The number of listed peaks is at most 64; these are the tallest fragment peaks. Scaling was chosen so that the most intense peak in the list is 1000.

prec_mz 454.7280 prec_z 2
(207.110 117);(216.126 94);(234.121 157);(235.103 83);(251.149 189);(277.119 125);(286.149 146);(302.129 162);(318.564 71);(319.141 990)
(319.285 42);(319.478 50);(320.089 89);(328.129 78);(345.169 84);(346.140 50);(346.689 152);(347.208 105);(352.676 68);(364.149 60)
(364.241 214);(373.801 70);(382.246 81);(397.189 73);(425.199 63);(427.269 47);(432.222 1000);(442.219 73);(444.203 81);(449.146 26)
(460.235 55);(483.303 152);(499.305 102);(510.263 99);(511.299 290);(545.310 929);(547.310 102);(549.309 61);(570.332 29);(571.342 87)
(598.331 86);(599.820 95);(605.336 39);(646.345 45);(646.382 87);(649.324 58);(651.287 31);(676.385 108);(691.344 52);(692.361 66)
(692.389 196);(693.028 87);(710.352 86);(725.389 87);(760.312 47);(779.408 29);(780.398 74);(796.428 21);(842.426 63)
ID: ESFLLHY, 98%
Molecular formula: C44H61N9O12
Theoretical neutral mass: 907.4440 Da
Precursor mass error: -2.8 ppm
Backbone bonds with an ion: 5 of 6
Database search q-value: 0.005
Protein match: Polyribonucleotide nucleotidyltransferase (pnp, B8GWZ0)
Observed mass: 907.441 Da
Cleavage: one end was not made by the enzyme
Order not fixed by the main ion series: H6-Y7
Peaks accounted for: 319.141 = y2 | 432.222 = y3 | 545.310 = y4 | 692.389 = y5 | 346.689 = y5 2+ | 779.408 = y6 | 364.149 = b3 | 346.140 = b3-H2O | 251.149 = int. LH | 511.299 = int. FLLH

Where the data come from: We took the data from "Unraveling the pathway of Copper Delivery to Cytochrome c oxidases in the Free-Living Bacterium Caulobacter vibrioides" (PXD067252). Taxon: Caulobacter vibrioides NA1000. Conditions of this sample: strain: NA1000; material: whole cells. Proteins were digested with trypsin. The instrument used was timsTOF Pro.